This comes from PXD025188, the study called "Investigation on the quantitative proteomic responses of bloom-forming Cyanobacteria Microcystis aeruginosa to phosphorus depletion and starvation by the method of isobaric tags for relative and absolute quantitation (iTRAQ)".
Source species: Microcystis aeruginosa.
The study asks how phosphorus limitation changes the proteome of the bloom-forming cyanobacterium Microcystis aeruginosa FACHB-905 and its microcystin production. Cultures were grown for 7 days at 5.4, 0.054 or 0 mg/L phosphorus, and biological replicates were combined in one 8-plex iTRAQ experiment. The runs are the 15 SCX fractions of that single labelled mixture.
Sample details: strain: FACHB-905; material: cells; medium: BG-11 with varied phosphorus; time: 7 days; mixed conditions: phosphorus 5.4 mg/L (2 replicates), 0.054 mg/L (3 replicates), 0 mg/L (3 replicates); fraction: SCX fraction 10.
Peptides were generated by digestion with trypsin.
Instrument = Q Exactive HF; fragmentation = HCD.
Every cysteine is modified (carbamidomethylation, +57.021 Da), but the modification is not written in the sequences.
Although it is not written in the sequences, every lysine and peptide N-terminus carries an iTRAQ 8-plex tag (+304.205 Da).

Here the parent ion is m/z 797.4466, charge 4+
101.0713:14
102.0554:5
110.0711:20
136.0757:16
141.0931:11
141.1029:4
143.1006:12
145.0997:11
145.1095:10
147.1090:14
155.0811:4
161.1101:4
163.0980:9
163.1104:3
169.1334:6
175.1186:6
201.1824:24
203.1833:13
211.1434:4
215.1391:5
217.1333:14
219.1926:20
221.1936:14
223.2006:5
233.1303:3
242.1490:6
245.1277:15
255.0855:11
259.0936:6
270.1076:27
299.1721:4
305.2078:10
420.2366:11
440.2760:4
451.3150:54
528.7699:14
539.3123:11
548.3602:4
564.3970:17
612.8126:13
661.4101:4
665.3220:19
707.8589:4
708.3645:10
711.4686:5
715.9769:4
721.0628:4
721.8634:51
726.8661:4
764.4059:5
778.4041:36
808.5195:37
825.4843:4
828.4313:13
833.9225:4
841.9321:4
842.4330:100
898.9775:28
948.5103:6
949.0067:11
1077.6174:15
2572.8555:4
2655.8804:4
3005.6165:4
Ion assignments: 842.4330 b12++, 451.3150 y1+, 721.8634 b10++, 808.5195 y4+, 778.4041 b11++, 898.9775 b13++, 270.1076 internal PGD, 665.3220 b9++, 564.3970 y2+, 136.0757 Y immonium, 1077.6174 y7+, 245.1277 internal PF, 528.7699 b6++, 217.1333 internal PF-CO, 101.0713 Q immonium, 420.2366 b1+, 949.0067 b14++ M+1, 539.3123 y7++, 948.5103 b14++, 242.1490 internal LQ, 215.1391 internal LT, 102.0554 E immonium, 711.4686 y3+, 155.0811 internal PG, 833.9225 b12-NH3++
Peptide call: DYYRPGEGSLLQLVLTPGDPFIK
Reliability: high
Modifications: only the fixed ones
Formula: C134[13C]14H232N34[15N]2O41
Calculated monoisotopic mass: 3185.7586 Da
Precursor mass error: -0.4 ppm
Explained intensity: 63%
Cleavages seen: 13 of 22
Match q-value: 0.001
Protein: 9,9'-di-cis-zeta-carotene desaturase (crtQ, B0JY94)
Neutral mass: 3185.757 Da